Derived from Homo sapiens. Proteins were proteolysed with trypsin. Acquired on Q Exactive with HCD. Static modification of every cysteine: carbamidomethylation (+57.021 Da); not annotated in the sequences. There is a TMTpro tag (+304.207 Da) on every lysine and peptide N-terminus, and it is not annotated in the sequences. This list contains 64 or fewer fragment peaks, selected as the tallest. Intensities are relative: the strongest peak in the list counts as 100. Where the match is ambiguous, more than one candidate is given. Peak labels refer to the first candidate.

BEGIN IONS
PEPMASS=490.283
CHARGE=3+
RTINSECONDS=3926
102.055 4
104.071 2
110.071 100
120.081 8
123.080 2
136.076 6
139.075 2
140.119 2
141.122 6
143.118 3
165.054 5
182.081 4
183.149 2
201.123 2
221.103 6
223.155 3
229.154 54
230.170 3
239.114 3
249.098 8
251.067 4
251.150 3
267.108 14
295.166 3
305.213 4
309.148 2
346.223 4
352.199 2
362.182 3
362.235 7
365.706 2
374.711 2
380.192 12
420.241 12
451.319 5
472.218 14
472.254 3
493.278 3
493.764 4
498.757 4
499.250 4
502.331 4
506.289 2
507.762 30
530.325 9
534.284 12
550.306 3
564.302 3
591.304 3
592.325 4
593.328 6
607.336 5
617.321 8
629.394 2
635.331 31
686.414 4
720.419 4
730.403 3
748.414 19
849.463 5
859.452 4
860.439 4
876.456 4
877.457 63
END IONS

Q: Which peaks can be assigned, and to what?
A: {"229.15": "y2 +PL", "420.24": "b1 +D", "534.28": "b2 +N", "635.33": "b3 +T", "748.41": "b4 +I", "877.46": "b5 +E", "507.76": "b6++ +H", "564.30": "b7++ +L", "617.32": "b3-H2O", "730.40": "b4-H2O", "859.45": "b5-H2O", "860.44": "b5-NH3", "498.76": "b6-H2O++", "499.25": "b6-NH3++", "506.29": "a2", "607.34": "a3", "720.42": "a4", "849.46": "a5", "223.16": "int(HL-CO)", "239.11": "int(EH-CO)", "249.10": "int(EH-H2O)", "251.15": "int(HL)", "267.11": "int(EH)", "362.18": "int(IEH-H2O)", "380.19": "int(IEH)", "493.28": "int(IEHL)", "102.06": "E immonium", "110.07": "H immonium", "305.21": "tag ion"}

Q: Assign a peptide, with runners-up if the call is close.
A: DNTIEHLLPL
Confidence: 0.99

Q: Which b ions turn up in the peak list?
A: b1, b2, b3, b4, b5, b6 and b7.

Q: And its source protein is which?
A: Serine/threonine-protein phosphatase 2A 65 kDa regulatory subunit A alpha isoform (PPP2R1A, P30153), residues 359 to 368.